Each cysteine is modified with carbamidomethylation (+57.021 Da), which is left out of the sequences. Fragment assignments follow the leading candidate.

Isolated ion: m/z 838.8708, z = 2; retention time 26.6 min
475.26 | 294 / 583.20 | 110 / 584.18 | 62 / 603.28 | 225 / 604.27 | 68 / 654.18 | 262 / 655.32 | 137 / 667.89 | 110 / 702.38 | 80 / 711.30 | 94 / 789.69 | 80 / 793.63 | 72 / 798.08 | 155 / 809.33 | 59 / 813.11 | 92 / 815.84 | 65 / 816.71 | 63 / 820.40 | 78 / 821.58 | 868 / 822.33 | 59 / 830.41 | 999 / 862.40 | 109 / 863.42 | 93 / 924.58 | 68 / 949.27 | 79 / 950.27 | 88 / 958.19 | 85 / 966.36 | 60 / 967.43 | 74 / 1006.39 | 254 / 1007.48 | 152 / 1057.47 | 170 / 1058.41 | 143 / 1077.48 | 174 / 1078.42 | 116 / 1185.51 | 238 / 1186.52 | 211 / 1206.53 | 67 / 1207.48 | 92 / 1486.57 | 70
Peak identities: 475.26 y4 | 603.28 y5 +Q | 702.38 y6 +V | 862.40 y7 +C | 1006.39 y9 +GS | 1077.48 y10 +A | 1206.53 y11 +E | 667.89 y12(2+) +Q | 583.20 b5-NH3 | 654.18 b6-NH3 | 711.30 b7-NH3 | 1057.47 b10-NH3 | 1185.51 b11-NH3 | 604.27 y5 M+1 | 655.32 b6-NH3 M+1 | 1007.48 y9 M+1 | 1058.41 b10-NH3 M+1 | 1078.42 y10 M+1 | 1186.52 b11-NH3 M+1
Possible sequences: {"QDVQEAGSCVQDGQR": "confident, 99%"}
Theoretical neutral mass: 1675.7220 Da
Precursor mass error: +3.0 ppm
Matched intensity: 47%
Bond coverage: 8 of 14
Source protein: Collagen alpha-1(II) chain (COL2A1, P02458)
Protein positions: 26-40
Organism: Homo sapiens
Measured neutral mass: 1675.727 Da
Cleavage: one end was not made by the enzyme
Order taken from the database: Q1-V3, G7-S8, D12-R15

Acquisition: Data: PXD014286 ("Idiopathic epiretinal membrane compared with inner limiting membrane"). Organism: Homo sapiens. Recorded for this sample: material: epiretinal membrane; clinical group: idiopathic epiretinal membrane. The proteins underwent trypsin digestion. The fragmentation method was CID, and the measurements were made on Orbitrap Fusion. MS2 resolution: low (0.5 m/z tolerance).